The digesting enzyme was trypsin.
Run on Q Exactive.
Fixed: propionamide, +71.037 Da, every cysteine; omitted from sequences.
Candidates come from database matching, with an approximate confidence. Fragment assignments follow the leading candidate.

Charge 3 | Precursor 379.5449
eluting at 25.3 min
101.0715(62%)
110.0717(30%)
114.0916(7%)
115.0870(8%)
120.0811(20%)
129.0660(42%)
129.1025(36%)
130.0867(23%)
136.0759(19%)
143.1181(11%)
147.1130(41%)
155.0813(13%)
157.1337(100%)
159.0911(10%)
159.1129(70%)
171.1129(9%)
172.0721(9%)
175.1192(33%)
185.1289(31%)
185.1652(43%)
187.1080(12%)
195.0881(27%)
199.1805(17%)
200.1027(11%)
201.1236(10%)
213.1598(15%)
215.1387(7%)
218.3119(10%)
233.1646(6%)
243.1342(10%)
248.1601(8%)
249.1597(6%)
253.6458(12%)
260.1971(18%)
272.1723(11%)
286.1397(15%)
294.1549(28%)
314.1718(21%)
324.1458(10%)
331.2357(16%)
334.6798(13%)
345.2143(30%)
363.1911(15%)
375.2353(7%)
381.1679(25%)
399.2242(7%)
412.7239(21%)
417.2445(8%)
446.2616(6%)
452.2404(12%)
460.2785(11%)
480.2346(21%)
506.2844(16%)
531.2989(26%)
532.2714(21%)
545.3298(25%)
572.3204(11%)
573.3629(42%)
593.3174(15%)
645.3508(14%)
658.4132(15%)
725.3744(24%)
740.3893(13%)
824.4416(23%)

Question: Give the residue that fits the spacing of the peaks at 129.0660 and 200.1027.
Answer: It works out to 71.0367, which fits alanine (A) (residue mass 71.0371).

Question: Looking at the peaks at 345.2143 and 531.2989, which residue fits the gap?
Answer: The gap is 186.0846, which matches tryptophan (W), residue mass 186.0793.

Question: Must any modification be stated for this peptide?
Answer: None.

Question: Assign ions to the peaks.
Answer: a2 = 101.07 | imm. H = 110.07 | b2 = 129.07 | y1-H2O = 129.10 | y1-NH3 = 130.09 | y1 = 147.11 | imm. W = 159.09 | b3 = 200.10 | y2 = 248.16 | internal VGH = 294.15 | y5++ = 334.68 | y3 = 345.21 | y6++ = 363.19 | internal GHW = 381.17 | y7++ = 412.72 | internal VGHW = 480.23 | y4 = 531.30 | y6 = 725.37 | y7 = 824.44

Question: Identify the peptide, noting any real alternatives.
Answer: GAAIVGHWPTK [almost certain, 99%]

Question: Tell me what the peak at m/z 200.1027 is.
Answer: The ion observed at m/z 200.1027 is b3. It represents the first 3 residues (GAA), charge 1+.

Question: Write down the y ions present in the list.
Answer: y1, y2, y3, y4, y5, y6 and y7.

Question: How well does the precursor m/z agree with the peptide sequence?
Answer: Since the calculated m/z is 379.5452, the error works out to -0.8 ppm.